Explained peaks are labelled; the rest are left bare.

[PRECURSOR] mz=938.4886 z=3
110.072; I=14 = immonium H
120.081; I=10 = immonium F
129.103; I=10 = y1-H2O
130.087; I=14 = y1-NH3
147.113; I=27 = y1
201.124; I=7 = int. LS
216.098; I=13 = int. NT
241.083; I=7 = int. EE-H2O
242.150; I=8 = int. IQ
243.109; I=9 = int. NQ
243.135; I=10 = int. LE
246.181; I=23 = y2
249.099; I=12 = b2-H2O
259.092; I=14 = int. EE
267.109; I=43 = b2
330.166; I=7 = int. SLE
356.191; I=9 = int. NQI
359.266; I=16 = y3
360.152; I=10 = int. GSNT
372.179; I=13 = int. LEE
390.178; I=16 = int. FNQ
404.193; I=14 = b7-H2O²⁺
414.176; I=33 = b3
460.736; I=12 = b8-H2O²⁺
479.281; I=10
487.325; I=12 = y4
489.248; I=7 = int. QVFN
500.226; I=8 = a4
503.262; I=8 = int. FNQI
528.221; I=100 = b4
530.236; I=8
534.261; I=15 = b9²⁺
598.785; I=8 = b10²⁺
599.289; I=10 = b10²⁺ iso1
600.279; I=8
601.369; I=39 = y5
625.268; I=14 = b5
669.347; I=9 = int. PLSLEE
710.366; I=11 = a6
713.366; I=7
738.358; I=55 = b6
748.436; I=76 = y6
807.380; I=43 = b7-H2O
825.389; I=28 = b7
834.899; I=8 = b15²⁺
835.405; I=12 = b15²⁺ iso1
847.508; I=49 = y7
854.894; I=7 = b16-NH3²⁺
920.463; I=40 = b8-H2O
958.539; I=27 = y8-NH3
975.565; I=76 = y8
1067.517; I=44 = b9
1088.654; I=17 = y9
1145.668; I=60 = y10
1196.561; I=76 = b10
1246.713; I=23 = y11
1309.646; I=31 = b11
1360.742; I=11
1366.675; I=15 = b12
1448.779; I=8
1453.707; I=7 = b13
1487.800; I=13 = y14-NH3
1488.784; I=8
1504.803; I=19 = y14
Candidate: [+42.0106]-SHFNPLSLEELGSNTGIQVFNQIVK
Probability correct: 99%
Modifications: acetylation on the N-terminus
Molecular formula: C126H197N33O40
Cleavages seen: 22 of 24
Measured neutral mass: 2812.444 Da

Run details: Species: Homo sapiens. Which fragmentation method? HCD.